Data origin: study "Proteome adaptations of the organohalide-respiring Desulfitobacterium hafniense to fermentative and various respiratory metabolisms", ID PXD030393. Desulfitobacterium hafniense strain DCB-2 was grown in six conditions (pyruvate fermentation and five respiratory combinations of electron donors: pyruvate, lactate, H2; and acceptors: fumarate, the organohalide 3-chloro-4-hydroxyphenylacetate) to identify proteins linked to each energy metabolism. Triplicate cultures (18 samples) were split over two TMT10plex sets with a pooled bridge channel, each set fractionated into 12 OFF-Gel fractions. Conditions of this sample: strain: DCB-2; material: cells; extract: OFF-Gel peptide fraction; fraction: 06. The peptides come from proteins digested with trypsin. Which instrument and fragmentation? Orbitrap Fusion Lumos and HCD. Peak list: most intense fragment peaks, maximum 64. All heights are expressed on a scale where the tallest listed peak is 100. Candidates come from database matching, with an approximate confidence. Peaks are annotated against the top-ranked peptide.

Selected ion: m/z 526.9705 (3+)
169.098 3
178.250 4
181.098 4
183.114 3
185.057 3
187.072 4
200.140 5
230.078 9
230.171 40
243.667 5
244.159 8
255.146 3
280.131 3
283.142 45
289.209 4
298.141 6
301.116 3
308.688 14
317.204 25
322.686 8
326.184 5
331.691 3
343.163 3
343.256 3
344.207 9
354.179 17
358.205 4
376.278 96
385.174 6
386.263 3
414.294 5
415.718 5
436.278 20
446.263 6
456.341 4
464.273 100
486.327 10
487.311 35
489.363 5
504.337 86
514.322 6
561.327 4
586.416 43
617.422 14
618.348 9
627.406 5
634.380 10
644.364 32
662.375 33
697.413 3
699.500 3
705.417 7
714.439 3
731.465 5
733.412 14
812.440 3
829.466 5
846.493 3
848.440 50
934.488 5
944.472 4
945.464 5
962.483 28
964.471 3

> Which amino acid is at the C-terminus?
The residue is lysine (K).

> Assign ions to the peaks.
y1 at 376.278, y2 at 504.337, y3 at 617.422, y4 at 731.465, y5 at 846.493, b1 at 317.204, b2 at 464.273, b3 at 561.327, b4 at 662.375, b5 at 733.412, b6 at 848.440, b7 at 962.483, y2-H2O at 486.327, y2-NH3 at 487.311, y2-NH3(2+) at 244.159, y4-NH3 at 714.439, y5-NH3 at 829.466, b2-H2O at 446.263, b4-H2O at 644.364, b7-H2O at 944.472, b7-NH3 at 945.464, a1 at 289.209, a2 at 436.278, a4 at 634.380, a5 at 705.417, a7 at 934.488, internal AD at 187.072, internal DN at 230.078, internal ADN at 301.116, internal DNL at 343.163, internal PTAD at 385.174, tag ion at 230.171

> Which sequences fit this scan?
#1 [+229.1629]-SFPTADNLQK[+229.1629] (99%)

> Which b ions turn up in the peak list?
b1, b2, b3, b4, b5, b6 and b7.

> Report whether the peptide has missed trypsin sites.
None present.

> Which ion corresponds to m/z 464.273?
The peak at m/z 464.273 comes from b2, that is, the first 2 residues (SF), charge 1+.